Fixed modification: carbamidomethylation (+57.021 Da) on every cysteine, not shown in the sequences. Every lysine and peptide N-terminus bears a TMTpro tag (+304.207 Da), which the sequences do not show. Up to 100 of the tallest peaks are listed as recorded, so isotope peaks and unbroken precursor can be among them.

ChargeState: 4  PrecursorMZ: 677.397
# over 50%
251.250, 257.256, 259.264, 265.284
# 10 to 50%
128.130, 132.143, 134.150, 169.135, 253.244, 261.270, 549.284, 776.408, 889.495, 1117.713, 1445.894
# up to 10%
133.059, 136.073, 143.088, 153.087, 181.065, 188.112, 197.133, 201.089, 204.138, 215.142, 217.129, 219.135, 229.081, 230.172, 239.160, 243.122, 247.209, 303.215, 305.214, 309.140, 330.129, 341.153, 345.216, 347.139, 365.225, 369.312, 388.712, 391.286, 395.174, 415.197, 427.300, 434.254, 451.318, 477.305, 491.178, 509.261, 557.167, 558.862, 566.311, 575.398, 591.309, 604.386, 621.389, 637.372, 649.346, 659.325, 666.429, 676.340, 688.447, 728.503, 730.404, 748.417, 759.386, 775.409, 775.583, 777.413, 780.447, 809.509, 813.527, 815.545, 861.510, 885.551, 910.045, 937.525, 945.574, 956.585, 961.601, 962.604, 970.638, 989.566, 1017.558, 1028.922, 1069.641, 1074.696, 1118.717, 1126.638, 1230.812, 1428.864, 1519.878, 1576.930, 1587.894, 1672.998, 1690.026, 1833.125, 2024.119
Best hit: EDQVIQLMNTIFSKK - 0.99
Modified residues: only the fixed ones; Calculated mass: 2705.5608 Da; Bond coverage: 12 of 14; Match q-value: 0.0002; Measured neutral mass: 2705.559 Da; Order not shown by the fragments: Q3-V4, S13-K14
Fragment ions: 451.318 = y1, 970.638 = y3, 1117.713 = y4, 1230.812 = y5, 666.429 = y6 2+, 1445.894 = y7, 1576.930 = y8, 1690.026 = y9, 434.254 = b1, 549.284 = b2, 776.408 = b4, 889.495 = b5, 1017.558 = b6, 1428.864 = y7-NH3, 780.447 = y8-NH3 2+, 1672.998 = y9-NH3, 659.325 = b3-H2O, 759.386 = b4-NH3, 649.346 = a3, 748.417 = a4, 347.139 = internal MNT, 305.214 = whole tag, 128.130 = reporter ion, 132.143 = reporter ion, 134.150 = reporter ion, 777.413 = b4 isotope, 1118.717 = y4 isotope

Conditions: Source organism: Cricetulus griseus. Recorded for this sample: run type: fraction series; strain: CHO-K1 GS; material: cells; extract: tryptic peptides, high pH reversed-phase fraction; fraction: fraction 4. The proteins were cleaved with trypsin. For these measurements the instrument was timsTOF Pro.